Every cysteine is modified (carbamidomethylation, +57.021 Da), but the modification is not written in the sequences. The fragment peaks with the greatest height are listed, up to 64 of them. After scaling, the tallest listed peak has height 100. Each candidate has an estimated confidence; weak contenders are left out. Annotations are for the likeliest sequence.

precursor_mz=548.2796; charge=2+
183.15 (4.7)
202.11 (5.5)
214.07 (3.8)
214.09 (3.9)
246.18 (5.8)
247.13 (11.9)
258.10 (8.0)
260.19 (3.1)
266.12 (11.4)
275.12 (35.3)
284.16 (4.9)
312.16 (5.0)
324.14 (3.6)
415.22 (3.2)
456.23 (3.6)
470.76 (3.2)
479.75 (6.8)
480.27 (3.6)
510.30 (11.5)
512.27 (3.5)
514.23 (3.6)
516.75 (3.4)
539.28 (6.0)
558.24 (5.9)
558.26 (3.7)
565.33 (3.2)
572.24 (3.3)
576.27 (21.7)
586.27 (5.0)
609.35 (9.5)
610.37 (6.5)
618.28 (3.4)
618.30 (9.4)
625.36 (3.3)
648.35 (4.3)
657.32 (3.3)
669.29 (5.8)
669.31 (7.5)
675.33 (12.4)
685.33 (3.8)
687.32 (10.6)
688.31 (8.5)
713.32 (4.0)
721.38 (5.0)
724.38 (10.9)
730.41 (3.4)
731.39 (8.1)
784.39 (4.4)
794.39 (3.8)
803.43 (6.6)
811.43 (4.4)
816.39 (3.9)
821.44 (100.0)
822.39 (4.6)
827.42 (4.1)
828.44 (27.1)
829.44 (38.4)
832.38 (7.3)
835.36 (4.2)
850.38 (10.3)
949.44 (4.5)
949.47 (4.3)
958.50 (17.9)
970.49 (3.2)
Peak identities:
y7: 821.44
b2: 275.12
y8: 958.50
internal-PDVTYV: 675.33
a2: 247.13
y4: 510.30
y6: 724.38
b6: 687.32
b7: 850.38
y5: 609.35
b6-H2O: 669.31
b7-H2O: 832.38
y8^2: 479.75
y7-H2O: 803.43
precursor-H2O^2: 539.28
y2: 246.18
internal-PDV: 312.16
b5: 586.27
a7: 822.39
b8: 949.44
y8-H2O^2: 470.76
Proposed peptide: HHPDVTYVK [firm]
Chemical formula: C50H74N14O14 | Error: -5.7 ppm | Explained intensity: 52% | Bond coverage: 8 of 8 | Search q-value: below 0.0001 | Source protein: Anion exchange protein 2 (SLC4A2, P04920) | Stretches of unproven order: none

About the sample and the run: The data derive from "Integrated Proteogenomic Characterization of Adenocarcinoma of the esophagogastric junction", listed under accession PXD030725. organism=Homo sapiens. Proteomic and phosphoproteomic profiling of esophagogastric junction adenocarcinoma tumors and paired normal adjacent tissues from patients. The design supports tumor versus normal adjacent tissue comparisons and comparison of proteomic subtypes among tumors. Sample conditions: material: esophagogastric junction tissue. Proteins were proteolysed with trypsin. The data come from autoflex.